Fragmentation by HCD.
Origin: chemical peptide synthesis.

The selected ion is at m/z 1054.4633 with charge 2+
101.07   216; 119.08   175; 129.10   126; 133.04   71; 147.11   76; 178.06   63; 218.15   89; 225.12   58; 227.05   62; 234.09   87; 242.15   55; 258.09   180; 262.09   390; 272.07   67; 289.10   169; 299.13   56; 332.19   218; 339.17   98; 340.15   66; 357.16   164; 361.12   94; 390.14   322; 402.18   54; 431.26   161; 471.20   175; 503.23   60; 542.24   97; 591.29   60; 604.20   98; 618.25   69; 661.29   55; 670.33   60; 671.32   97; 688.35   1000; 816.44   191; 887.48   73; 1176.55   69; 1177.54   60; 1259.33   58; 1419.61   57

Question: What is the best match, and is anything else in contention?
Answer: TC[Carbamidomethyl]QLDANEC[Carbamidomethyl]EAKPC[Carbamidomethyl]VNAK
Posterior probability: 99%
Alternative assignments: nothing close

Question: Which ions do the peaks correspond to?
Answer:
147.11: y1
218.15: y2
332.19: y3
431.26: y4
591.29: y5
688.35: y6
816.44: y7
887.48: y8
1176.55: y10
262.09: b2
390.14: b3
503.23: b4
618.25: b5
129.10: y1-H2O
671.32: y6-NH3
234.09: a2
242.15: int(QL)
258.09: int(PC[Carbamidomethyl])
289.10: int(C[Carbamidomethyl]Q)
402.18: int(C[Carbamidomethyl]QL)
471.20: int(PC[Carbamidomethyl]VN)
542.24: int(PC[Carbamidomethyl]VNA)
101.07: immonium Q
133.04: immonium C(cam)

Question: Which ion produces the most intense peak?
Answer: The peak at m/z 688.35 is assigned to y6, which represents the last 6 residues (PCVNAK), charge 1+.

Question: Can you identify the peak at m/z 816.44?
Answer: The peak at m/z 816.44 belongs to y7, i.e. the last 7 residues (KPCVNAK), charge 1+.